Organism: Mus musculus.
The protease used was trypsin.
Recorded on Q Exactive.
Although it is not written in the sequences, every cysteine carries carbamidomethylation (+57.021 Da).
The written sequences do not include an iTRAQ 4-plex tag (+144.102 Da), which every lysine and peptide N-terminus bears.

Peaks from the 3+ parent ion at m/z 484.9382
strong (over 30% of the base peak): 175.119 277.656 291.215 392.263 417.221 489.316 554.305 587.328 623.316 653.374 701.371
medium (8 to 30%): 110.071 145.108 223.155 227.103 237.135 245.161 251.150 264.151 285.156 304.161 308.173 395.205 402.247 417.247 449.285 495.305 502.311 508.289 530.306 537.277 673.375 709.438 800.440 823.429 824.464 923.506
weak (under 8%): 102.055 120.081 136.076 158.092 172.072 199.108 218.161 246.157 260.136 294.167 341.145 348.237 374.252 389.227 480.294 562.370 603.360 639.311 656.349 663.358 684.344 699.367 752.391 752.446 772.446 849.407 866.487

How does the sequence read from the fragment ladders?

With a charge of 3+, the precursor at m/z 484.9382 amounts to 1451.793 Da as a neutral molecule.

The y series is read from the C-terminus and starts from water plus a proton (19.018):
y1 175.119: +156.101 = R
y2 304.161: +129.042 = E
y3 417.247: +113.086 = L/I
y4 554.305: +137.058 = H
y5 653.374: +99.069 = V
y6 752.446: +99.072 = V
y7 866.487: +114.041 = N
y8 923.506: +57.019 = G
Interval from the last y ion to the full peptide (MH+): 529.29 = a stretch of undetermined residues

b fragments, read from the N-terminus, starting with one proton (1.007):
b1 246.157: +245.150 = T with the terminal +144.10
b3 417.221: +171.064 = a gap consistent with G + N
b4 530.306: +113.085 = L/I
b5 587.328: +57.022 = G
b6 701.371: +114.043 = N
b7 800.440: +99.069 = V

What the steps support is T{171.064}LGNVVHLER; they leave the rest open. Each L may be isoleucine.

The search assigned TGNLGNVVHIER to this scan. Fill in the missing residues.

The gap of 171.064 is GN, calculated 171.064.
The peptide's calculated mass is 1451.797 Da.

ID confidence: almost certain, 99%
Ions assigned:
b6	701.371
y4	554.305
b3	417.221
y5	653.374
y1	175.119
b5	587.328
y4^2	277.656
H immonium	110.071
y3	417.247
b4	530.306
intact tag	145.108
int. GNL	285.156
b7	800.440
int. HI-28	223.155
int. HI	251.150
a4	502.311
y2	304.161
int. VH	237.135
a6	673.375
y4-17	537.277
int. VVHI	449.285
y8	923.506
a7	772.446
y7	866.487
int. GN	172.072
b1	246.157
E immonium	102.055
y6	752.446
y1-17	158.092
a1	218.161
b6-17	684.344
a3	389.227